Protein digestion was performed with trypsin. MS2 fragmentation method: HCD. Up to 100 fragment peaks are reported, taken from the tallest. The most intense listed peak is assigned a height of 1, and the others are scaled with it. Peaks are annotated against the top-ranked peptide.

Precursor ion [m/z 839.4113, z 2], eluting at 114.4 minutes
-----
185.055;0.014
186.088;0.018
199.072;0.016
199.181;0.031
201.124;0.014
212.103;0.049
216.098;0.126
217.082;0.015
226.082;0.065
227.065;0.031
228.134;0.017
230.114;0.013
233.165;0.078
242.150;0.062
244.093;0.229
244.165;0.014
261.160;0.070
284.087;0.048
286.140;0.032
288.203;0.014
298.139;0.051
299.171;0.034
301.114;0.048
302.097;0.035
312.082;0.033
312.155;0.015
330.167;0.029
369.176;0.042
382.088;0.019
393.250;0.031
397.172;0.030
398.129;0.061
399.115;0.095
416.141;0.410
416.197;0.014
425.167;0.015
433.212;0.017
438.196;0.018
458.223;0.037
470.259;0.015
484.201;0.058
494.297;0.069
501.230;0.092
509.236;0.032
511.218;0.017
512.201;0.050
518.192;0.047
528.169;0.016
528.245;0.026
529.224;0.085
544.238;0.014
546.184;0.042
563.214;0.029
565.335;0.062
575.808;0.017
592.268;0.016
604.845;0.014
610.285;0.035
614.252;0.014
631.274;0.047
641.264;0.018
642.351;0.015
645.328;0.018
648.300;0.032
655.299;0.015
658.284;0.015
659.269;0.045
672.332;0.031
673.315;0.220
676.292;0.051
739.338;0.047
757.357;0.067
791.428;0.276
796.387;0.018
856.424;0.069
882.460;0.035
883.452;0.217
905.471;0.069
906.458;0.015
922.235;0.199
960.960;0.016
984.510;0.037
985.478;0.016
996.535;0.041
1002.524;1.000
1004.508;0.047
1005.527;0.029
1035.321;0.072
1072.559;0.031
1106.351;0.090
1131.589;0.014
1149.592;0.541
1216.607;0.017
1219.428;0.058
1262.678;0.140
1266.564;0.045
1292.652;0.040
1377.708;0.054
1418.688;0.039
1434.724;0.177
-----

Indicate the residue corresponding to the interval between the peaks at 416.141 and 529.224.
Observed 113.083, residue mass 113.084, matched to leucine or isoleucine (L/I).

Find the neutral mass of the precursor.
The expression (m/z − 1.00728) × 2 evaluates to 1676.808 Da.

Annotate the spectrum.
212.103 int. PN | 216.098 a2 | 226.082 b2-H2O | 227.065 b2-NH3 | 233.165 int. IF-CO | 244.093 b2 | 261.160 int. IF | 284.087 b3-NH3 | 286.140 int. GN[Deamidated]I | 298.139 int. PEA | 301.114 b3 | 302.097 int. EGN[Deamidated] | 393.250 y3 | 398.129 b4-H2O | 399.115 b4-NH3 | 416.141 b4 | 438.196 int. PNPE | 494.297 y4 | 501.230 a5 | 509.236 int. PNPEA | 511.218 b5-H2O | 512.201 b5-NH3 | 529.224 b5 | 565.335 y5 | 610.285 int. PNPEAT | 645.328 int. PEATFV | 648.300 a6 | 658.284 b6-H2O | 659.269 b6-NH3 | 676.292 b6 | 791.428 y7 | 905.471 y8 | 984.510 y9-H2O | 1002.524 y9 | 1131.589 y10-H2O | 1149.592 y10 | 1262.678 y11 | 1377.708 y12 | 1434.724 y13

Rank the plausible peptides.
NEGN[Deamidated]IFPNPEATFVK (confident, 99%)

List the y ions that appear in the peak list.
y3, y4, y5, y7, y8, y9, y10, y11, y12 and y13.

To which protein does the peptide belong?
FACT complex subunit SPT16 (SUPT16H, Q9Y5B9), residues 582 to 596.